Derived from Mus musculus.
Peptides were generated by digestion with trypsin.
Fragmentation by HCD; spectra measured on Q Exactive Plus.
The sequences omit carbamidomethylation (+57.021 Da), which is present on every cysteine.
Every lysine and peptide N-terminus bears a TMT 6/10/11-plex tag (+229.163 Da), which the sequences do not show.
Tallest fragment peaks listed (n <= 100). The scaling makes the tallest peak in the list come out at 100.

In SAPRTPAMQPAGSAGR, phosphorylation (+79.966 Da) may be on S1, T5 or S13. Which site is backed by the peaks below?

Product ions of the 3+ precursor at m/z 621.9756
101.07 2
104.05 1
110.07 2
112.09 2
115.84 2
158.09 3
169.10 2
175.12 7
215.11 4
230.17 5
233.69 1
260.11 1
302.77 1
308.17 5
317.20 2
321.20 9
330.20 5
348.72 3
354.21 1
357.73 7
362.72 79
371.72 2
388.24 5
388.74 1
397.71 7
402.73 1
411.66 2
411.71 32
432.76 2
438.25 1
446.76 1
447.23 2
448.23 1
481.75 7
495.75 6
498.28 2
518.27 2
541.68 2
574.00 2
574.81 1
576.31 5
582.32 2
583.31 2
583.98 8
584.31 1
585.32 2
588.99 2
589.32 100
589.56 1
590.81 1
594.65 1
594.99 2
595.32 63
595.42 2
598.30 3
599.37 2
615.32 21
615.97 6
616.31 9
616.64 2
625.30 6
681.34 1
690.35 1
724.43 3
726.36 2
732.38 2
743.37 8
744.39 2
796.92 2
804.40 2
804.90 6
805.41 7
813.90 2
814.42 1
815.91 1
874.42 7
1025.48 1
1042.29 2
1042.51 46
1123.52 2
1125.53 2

The fragment evidence, b1 at 317.20, b4++ at 321.20 and b2 at 388.24, agrees with T5 but not with S1. Agreement with b5++ at 411.71, y7 at 615.32 and y11 at 1042.51 is found for T5 but not for S13. The peptide is SAPRT[Phospho]PAMQPAGSAGR, with the modification on T5.

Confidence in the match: near certain
Annotated peaks: imm Q (101.07), imm M (104.05), imm R-NH3 (112.09), y1-NH3 (158.09), internal AP (169.10), y1 (175.12), y2-NH3 (215.11), whole tag (230.17), internal MQ (260.11), y7++ (308.17), b1 (317.20), b4++ (321.20), b5-H3PO4++ (362.72), b2 (388.24), b5++ (411.71), b7-H3PO4++ (446.76), y5 (447.23), b7++ (495.75), y6 (518.27), b9-H3PO4++ (576.31), prec-H3PO4+++ (589.32), y7-NH3 (598.30), y7 (615.32), prec-H2O+++ (615.97), b9++ (625.30), b5-H3PO4 (724.43), y8-NH3 (726.36), b13-H3PO4++ (732.38), y8 (743.37), b5-H2O (804.40), y9 (874.42), y11-NH3 (1025.48), y11 (1042.51), y12-H3PO4 (1125.53)